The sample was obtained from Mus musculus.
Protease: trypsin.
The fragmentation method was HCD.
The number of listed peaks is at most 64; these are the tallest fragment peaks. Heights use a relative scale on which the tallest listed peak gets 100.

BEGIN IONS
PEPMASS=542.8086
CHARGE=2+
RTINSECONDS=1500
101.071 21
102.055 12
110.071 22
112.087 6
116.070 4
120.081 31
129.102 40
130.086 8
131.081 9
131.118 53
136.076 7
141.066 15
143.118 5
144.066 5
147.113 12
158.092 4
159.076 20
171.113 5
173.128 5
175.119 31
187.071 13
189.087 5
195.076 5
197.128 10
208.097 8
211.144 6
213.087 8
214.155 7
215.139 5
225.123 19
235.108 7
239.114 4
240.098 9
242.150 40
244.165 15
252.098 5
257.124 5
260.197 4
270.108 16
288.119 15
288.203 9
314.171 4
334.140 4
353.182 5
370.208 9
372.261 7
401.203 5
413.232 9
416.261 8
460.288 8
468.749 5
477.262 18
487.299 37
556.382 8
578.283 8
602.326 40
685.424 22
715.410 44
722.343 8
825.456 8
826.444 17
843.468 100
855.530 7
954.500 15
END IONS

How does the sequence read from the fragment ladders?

Precursor m/z 542.8086 at 2+ works out to 1083.603 Da neutral mass.

The y-ion series, read from the C-terminus, with a start of 19.018 (water plus a proton):
y1 175.119: +156.101 = R
y2 288.203: +113.084 = L/I
y3 416.261: +128.058 = Q
y4 487.299: +71.038 = A
y5 602.326: +115.027 = D
y6 715.410: +113.084 = L/I
y7 843.468: +128.058 = Q
From the last y ion to the whole peptide (MH+): 241.14 = possibly L/I + Q

b series, N-terminal residue first, counted from a proton (1.007):
b2 242.150: +241.143 = possibly L/I + Q
b3 370.208: +128.058 = Q

Together the steps give [241.143]QLDAQLR, with each open stretch written as its mass. Each L may be isoleucine.

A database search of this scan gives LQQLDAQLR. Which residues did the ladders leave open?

LQ weighs 241.143, for the gap of 241.143.
The whole peptide comes to 1083.604 Da, against 1083.603 measured.

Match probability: 99%
Marked peaks:
y1: 175.119
y2: 288.203
y3: 416.261
y4: 487.299
y5: 602.326
y6: 715.410
y7: 843.468
b2: 242.150
b3: 370.208
y1-17: 158.092
y7-18: 825.456
y7-17: 826.444
y7-18^2: 413.232
y8-17: 954.500
y8-18^2: 477.262
b2-17: 225.123
b3-17: 353.182
a2: 214.155
internal-DA-28: 159.076
internal-DA: 187.071
internal-QQ: 257.124
imm(Q): 101.071
imm(R-17): 112.087